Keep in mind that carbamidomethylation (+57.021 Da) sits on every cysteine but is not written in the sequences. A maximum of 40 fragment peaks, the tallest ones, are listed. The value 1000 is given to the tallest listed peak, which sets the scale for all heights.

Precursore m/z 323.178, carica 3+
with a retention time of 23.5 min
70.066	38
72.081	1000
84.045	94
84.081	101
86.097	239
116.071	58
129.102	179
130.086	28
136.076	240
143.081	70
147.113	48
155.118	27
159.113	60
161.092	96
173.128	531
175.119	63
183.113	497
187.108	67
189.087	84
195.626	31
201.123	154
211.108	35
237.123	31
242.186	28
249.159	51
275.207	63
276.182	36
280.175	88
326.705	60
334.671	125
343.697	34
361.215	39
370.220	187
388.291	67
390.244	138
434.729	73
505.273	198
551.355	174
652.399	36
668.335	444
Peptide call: VSIYDSKR, 0.99
Modifications: none
Molecular formula: C42H70N12O14
Calculated monoisotopic mass: 966.5134 Da
Backbone bonds with an ion: 6 of 7
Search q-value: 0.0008
Protein's organism: Homo sapiens
Precursor neutral mass: 966.512 Da
Residues whose order the peaks leave open: S6-K7
Peak labels: 72.081 V immonium | 84.081 K-NH3 immonium | 86.097 L/I immonium | 136.076 Y immonium | 159.113 a2 | 173.128 internal SI-CO | 175.119 y1 | 183.113 internal SI-H2O | 187.108 b2 | 195.626 y3^2+ | 201.123 internal SI | 334.671 y5^2+ | 390.244 y3 | 434.729 y7^2+ | 505.273 y4 | 668.335 y5

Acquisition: The sample is from Homo sapiens. Experimental condition: strain: HEK-293T; material: cells. Cleaved with trypsin. These are HCD spectra acquired on Q Exactive.